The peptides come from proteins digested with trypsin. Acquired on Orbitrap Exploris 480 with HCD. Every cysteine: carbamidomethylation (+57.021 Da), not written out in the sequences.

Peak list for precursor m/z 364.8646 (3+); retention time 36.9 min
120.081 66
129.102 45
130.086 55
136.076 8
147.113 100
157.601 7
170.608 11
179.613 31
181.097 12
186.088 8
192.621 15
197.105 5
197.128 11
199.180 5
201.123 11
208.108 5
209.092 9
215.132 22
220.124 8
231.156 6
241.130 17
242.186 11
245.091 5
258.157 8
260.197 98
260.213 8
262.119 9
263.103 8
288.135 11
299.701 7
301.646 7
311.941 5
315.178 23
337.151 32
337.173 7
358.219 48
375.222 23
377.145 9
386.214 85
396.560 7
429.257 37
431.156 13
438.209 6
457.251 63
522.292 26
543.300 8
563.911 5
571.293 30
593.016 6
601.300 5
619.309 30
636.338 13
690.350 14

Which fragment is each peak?
147.113	y(1)+
260.197	y(2)+
375.222	y(3)+
522.292	y(4)+
636.338	y(5)+
258.157	b(2)+
315.178	b(3)+
386.214	b(4)+
457.251	b(5)+
571.293	b(6)+
129.102	y(1)-H2O+
130.086	y(1)-NH3+
242.186	y(2)-H2O+
619.309	y(5)-NH3+
690.350	y(6)-NH3+
241.130	b(2)-NH3+
220.124	b(5)-H2O++
358.219	a(4)+
429.257	a(5)+
543.300	a(6)+
186.088	AN internal
262.119	NF internal
263.103	FD internal
377.145	NFD internal
120.081	immonium F

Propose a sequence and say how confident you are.
TRGAANFDIK
Confidence: confident, 99%
Alternative assignments: none found

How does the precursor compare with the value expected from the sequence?
Calculated m/z: 364.8647; error: -0.4 ppm.